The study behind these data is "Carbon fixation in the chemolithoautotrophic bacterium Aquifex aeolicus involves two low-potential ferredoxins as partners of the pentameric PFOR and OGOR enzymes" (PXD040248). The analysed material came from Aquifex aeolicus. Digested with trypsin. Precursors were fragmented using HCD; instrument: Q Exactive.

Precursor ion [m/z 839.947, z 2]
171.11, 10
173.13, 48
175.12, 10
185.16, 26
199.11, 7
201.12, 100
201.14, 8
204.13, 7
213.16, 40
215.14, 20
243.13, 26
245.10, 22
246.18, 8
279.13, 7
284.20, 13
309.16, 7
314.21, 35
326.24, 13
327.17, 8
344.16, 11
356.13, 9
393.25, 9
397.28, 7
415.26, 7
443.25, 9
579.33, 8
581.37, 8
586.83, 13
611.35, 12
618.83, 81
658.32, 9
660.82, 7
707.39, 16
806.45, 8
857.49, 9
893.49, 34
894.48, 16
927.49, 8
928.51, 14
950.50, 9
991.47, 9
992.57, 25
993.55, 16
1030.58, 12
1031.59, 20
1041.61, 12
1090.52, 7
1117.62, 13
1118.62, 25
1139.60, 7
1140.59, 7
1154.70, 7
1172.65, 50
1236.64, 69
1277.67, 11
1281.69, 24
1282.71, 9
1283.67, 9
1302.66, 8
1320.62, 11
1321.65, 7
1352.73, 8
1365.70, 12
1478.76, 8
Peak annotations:
246.18 → y2+
393.25 → y3+
579.33 → y4+
707.39 → y5+
806.45 → y6+
893.49 → y7+
992.57 → y8+
1139.60 → y9+
1236.64 → y10+
618.83 → y10++
1365.70 → y11+
1478.76 → y12+
201.12 → b2+
314.21 → b3+
443.25 → b4+
1172.65 → y10-CH4SO+
586.83 → y10-CH4SO++
173.13 → a2+
415.26 → a4+
185.16 → internal VI-CO
213.16 → internal VI
215.14 → internal IE-CO
243.13 → internal IE
245.10 → internal PM[Oxidation]
344.16 → internal PM[Oxidation]V
658.32 → internal PM[Oxidation]VSVQ
1140.59 → y9+ isotope
Putative IDs: {"TVIEPM[Oxidation]VSVQWFVK": "99%"}
Theoretical neutral mass: 1677.8800 Da
Bond coverage: 11 of 13
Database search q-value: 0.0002
From protein: Valine--tRNA ligase (valS, O67411)
Residues: 365-378
Taxon: Aquifex aeolicus
Order taken from the database: T1-V2, V13-K14